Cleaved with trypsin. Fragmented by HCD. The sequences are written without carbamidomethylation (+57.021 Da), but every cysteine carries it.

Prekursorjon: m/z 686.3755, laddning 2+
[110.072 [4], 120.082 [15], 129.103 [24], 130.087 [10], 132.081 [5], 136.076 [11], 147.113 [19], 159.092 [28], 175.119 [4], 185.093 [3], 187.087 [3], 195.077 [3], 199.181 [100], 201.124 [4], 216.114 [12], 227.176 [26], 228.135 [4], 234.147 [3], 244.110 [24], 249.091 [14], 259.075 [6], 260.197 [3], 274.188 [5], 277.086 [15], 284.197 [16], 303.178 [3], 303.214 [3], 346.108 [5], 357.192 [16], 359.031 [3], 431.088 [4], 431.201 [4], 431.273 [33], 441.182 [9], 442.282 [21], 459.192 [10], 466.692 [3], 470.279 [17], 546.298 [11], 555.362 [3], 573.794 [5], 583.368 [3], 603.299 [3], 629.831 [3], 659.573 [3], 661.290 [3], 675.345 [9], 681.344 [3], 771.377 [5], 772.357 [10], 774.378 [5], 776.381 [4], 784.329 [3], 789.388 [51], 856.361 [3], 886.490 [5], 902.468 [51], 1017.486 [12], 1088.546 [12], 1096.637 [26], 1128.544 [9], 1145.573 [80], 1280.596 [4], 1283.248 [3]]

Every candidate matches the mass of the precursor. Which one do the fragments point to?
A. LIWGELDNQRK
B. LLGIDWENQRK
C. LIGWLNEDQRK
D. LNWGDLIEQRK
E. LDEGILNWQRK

The answer is C, LIGWLNEDQRK.

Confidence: 99%
Fragment annotation:
- 129.103: y1-H2O
- 130.087: y1-NH3
- 147.113: y1
- 159.092: W immonium
- 199.181: a2
- 216.114: int(GW-CO)
- 227.176: b2
- 228.135: int(LN)
- 244.110: int(GW)
- 284.197: b3
- 303.214: y2
- 357.192: int(IGW)
- 431.273: y3
- 442.282: a4
- 470.279: b4
- 546.298: y4
- 555.362: a5
- 583.368: b5
- 629.831: y10^2+
- 675.345: y5
- 771.377: y6-H2O
- 772.357: y6-NH3
- 789.388: y6
- 902.468: y7
- 1088.546: y8
- 1128.544: y9-NH3
- 1145.573: y9